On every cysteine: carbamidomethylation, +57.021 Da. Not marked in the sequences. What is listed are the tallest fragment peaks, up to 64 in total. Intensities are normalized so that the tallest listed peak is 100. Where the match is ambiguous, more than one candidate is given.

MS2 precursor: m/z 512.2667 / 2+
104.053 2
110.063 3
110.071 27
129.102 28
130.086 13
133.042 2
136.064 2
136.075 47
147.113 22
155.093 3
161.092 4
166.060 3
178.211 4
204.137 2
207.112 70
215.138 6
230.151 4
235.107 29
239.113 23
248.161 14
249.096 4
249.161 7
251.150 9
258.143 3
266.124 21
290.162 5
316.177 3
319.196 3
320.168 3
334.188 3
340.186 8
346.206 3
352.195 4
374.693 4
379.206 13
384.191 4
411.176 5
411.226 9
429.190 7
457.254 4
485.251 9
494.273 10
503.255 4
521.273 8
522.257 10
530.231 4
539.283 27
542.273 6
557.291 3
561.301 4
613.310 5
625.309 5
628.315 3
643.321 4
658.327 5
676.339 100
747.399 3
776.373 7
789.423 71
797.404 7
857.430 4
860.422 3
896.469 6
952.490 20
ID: AYIHQYTK
Probability correct: 80%
Other possibilities: AYLHQYTK - 20%
The sequence fits with Ile and with Leu.
Assignments, taking the likeliest candidate: 147.113 is y1; 248.161 is y2; 411.226 is y3; 539.283 is y4; 676.339 is y5; 789.423 is y6; 952.490 is y7; 235.107 is b2; 485.251 is b4; 613.310 is b5; 776.373 is b6; 129.102 is y1-18; 130.086 is y1-17; 230.151 is y2-18; 521.273 is y4-18; 522.257 is y4-17; 658.327 is y5-18; 207.112 is a2; 457.254 is a4; 503.255 is precursor-18^2+; 251.150 is internal IH; 266.124 is internal HQ; 379.206 is internal IHQ; 429.190 is internal HQY; 542.273 is internal YIHQ; 110.071 is immonium H; 136.075 is immonium Y

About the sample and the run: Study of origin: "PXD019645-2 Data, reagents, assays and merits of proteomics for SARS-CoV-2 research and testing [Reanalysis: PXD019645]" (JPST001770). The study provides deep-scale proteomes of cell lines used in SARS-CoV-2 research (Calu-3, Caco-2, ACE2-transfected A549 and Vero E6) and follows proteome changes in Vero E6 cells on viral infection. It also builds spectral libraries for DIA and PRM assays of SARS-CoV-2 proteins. Digested with trypsin. The data come from Orbitrap Fusion Lumos.